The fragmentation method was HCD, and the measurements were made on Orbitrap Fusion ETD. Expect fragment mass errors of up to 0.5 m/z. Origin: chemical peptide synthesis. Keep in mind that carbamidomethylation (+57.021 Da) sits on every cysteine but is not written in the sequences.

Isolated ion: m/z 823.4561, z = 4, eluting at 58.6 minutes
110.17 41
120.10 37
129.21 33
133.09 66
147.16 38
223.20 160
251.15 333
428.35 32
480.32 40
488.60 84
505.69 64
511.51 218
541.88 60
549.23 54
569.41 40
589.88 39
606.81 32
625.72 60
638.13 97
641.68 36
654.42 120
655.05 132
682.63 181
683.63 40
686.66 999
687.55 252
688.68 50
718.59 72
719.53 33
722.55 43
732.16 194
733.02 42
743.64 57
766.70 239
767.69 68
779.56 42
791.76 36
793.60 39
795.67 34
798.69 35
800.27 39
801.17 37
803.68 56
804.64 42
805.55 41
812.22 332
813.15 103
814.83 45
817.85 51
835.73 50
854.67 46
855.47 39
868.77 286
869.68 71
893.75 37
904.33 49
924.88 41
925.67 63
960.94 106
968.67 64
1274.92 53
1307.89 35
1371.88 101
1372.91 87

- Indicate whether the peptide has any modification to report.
  Yes, the peptide bears oxidation on M20.

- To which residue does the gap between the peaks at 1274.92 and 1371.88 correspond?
  Here the gap is 96.96, a match for proline (P) with its residue mass of 97.05.

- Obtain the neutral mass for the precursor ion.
  It is 3289.795 Da, since (m/z − 1.00728) × 4 gives that value.

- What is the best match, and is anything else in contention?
  HIPPCIHIPLANVCILAPPM(+15.99)LNPIIYGIK
Posterior probability: 0.99

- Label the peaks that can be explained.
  [(686.66, "y12(2+)"), (251.15, "b2"), (812.22, "b14(2+)"), (868.77, "b15(2+)"), (732.16, "b13(2+)"), (682.63, "b12(2+)"), (223.20, "a2 or b4(2+)"), (960.94, "b17(2+)"), (1371.88, "y12"), (638.13, "y11(2+)"), (1372.91, "y12 isotope"), (718.59, "b6"), (968.67, "b8"), (803.68, "y7"), (1274.92, "y11"), (480.32, "y4"), (147.16, "y1"), (129.21, "y1-18"), (719.53, "b6 isotope")]

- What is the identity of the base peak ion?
  Assignment for m/z 686.66: y12(2+), i.e. the last 12 residues (PPMLNPIIYGIK), charge 2+.

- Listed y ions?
  y1, y4, y7, y11 and y12.

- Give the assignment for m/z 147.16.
  The peak at m/z 147.16 comes from y1, that is, the last residue (K), charge 1+.